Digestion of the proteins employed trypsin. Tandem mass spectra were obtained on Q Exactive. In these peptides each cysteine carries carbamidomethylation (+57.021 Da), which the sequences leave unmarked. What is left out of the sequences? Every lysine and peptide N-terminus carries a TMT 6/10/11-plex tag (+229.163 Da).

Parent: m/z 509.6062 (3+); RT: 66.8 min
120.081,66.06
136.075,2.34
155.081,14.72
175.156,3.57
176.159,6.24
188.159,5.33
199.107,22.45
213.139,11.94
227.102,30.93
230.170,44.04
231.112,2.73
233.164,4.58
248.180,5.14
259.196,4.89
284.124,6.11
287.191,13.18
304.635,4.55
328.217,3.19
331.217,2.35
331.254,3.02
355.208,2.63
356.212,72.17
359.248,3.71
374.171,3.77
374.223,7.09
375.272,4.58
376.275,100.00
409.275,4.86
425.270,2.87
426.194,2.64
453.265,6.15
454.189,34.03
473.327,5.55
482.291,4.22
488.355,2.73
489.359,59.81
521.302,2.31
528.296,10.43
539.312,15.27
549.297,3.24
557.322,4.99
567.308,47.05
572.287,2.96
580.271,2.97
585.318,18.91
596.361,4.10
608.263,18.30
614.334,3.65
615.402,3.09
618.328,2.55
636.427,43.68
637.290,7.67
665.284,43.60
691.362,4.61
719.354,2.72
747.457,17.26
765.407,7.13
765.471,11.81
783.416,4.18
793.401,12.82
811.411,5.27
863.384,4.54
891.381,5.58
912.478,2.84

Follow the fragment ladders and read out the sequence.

Precursor (3+) at m/z 509.6062: neutral mass 1525.797 Da.

From the C-terminus, the y series, with water plus one proton (19.018) as its origin:
y1 376.275: +357.257 = K(+229.16)
y2 489.359: +113.084 = L/I
y3 636.427: +147.068 = F
y4 765.471: +129.044 = E
End of the y ladder to MH+: 761.33 = a gap, left open

b series | from N-terminus | start H+ (1.007):
b1 287.191: +286.184 = G with the terminal +229.16
b2 454.189: +166.998 = S(+79.97)
b4 608.263: +154.074 = possibly G + P
b5 665.284: +57.021 = G
b7 891.381: +226.097 = possibly E + P
What remains between the final b ion and the whole peptide (MH+, less water)? 617.41 = a gap, left open

Joining the ladders at b 665.284 and y 765.471: 97.06 = P

What the steps support is GS(ph){154.074}GPEFLK; they leave the rest open. I and L are not distinguished.

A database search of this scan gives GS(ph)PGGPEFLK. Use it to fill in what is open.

PG accounts for the 154.074 gap (calc. 154.074).
Calculated mass 1525.795 Da; observed 1525.797 Da.

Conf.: near certain
Fragment matches:
376.275: y1 +K
489.359: y2 +L
636.427: y3 +F
765.471: y4 +E
287.191: b1 +G
454.189: b2 +S(ph)
608.263: b4 +PG
665.284: b5 +G
891.381: b7 +PE
359.248: y1-17
747.457: y4-18
356.212: b2-98
453.265: b3-98
567.308: b5-98
793.401: b7-98
259.196: a1
426.194: a2
580.271: a4
637.290: a5
863.384: a7
155.081: PG internal
199.107: PE-28 internal
227.102: PE internal
284.124: GPE internal
374.171: PEF internal
120.081: immonium F
230.170: whole tag